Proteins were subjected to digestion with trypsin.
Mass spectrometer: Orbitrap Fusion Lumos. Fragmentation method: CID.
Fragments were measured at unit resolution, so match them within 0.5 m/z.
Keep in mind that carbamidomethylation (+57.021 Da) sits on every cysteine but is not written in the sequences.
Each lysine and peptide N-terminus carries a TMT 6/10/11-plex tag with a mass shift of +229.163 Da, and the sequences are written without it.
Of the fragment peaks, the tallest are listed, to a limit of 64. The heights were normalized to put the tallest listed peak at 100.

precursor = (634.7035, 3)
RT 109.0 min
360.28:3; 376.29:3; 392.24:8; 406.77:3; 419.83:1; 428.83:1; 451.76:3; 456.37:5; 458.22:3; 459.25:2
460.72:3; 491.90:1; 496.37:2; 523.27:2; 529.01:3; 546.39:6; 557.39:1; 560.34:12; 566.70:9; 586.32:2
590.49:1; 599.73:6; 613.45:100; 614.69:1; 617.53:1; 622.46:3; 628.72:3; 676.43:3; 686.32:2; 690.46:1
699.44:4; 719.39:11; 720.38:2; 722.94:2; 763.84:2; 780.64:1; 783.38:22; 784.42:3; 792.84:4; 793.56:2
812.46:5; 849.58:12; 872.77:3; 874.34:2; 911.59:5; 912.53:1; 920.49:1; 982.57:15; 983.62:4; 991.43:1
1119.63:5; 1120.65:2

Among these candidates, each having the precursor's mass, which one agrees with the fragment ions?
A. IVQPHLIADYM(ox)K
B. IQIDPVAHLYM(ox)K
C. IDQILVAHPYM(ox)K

IDQILVAHPYM(ox)K, choice C.

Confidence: 99%
Fragment ions: [(376.29, "y1"), (523.27, "y2"), (783.38, "y4"), (392.24, "y4++"), (460.72, "y5++"), (496.37, "y6++"), (458.22, "b2"), (699.44, "b4"), (812.46, "b5"), (911.59, "b6"), (456.37, "b6++"), (982.57, "b7"), (1119.63, "b8"), (560.34, "b8++"), (763.84, "b11++"), (784.42, "y4 iso1"), (912.53, "b6 iso1"), (983.62, "b7 iso1"), (1120.65, "b8 iso1")]